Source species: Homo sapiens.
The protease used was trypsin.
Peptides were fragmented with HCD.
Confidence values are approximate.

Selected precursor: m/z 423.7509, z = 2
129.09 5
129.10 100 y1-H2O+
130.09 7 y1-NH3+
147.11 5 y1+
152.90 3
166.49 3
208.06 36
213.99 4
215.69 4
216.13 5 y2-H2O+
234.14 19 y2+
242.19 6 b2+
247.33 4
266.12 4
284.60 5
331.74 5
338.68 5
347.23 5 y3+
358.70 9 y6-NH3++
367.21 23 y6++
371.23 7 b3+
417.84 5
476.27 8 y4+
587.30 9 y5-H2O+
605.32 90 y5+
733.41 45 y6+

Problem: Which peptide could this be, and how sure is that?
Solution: LKEEISK
Estimated confidence: confident

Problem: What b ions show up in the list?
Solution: b2 and b3.

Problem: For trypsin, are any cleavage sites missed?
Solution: Missed cleavage count: 1; located after K2.

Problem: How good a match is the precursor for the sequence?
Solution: Theoretical m/z = 423.7502, thus error = +1.7 ppm.

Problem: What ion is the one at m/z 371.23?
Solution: That peak, m/z 371.23, is b3+: the first 3 residues (LKE), charge 1+.